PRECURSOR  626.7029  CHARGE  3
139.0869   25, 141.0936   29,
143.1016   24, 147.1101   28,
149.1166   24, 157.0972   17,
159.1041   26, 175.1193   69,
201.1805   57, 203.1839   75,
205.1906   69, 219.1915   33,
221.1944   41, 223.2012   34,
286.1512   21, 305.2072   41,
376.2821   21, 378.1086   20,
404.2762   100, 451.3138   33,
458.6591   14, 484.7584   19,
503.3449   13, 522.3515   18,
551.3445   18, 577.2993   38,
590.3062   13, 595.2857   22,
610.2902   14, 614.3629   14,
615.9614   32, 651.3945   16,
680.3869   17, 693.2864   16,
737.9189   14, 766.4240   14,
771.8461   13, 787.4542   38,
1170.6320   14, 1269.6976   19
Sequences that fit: {"[+304.2054]-VFEK[+304.2054]DEAK[+304.2054]": 0.99}
PTMs: an iTRAQ 8-plex tag on the N-terminus, an iTRAQ 8-plex tag on K4 and an iTRAQ 8-plex tag on K8 | Chemical formula: C64[13C]21H140N19[15N]3O24 | Monoisotopic mass: 1877.1026 Da | Intensity explained: 23% | Precursor neutral mass: 1877.087 Da
Assignments: 451.3138 (y1 +K[+304.2054]), 522.3515 (y2 +A), 651.3945 (y3 +E), 766.4240 (y4 +D), 737.9189 (y7++ +FEK[+304.2054]), 404.2762 (b1 +[+304.2054]-V), 551.3445 (b2 +F), 680.3869 (b3 +E), 614.3629 (b5++ +K[+304.2054]D), 376.2821 (a1)

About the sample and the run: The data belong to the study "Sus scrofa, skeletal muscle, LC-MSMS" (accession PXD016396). Biological source: Sus scrofa domesticus. For digestion, trypsin was used. The measurements used Orbitrap Fusion as the mass spectrometer and HCD for fragmentation.